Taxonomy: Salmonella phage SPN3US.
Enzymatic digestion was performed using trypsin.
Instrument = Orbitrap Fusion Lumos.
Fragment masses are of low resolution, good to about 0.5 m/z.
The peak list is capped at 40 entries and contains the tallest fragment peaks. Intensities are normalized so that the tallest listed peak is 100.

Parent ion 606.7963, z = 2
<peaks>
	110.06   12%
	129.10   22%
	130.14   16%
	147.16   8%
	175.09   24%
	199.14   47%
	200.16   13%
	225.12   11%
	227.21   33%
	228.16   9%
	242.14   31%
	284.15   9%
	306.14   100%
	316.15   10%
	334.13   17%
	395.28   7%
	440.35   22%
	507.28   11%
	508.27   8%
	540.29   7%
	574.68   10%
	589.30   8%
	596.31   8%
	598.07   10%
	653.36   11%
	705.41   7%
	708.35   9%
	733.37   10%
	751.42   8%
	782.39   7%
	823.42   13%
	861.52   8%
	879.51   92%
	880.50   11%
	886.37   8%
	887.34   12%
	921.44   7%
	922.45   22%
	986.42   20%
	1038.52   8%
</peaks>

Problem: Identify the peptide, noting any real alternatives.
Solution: M(+15.99)WPELQQHK, probability 99%

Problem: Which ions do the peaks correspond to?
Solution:
mz,ion
110.06,H immonium
129.10,y1-18
147.16,y1
284.15,y2
306.14,a2
316.15,b2-18
334.13,b2
395.28,y3-17
440.35,y7(2+)
540.29,y4
598.07,p-18(2+)
653.36,y5
782.39,y6
861.52,y7-18
879.51,y7
880.50,y7 13C
1038.52,a8

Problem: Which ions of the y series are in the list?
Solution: y1, y2, y4, y5, y6 and y7.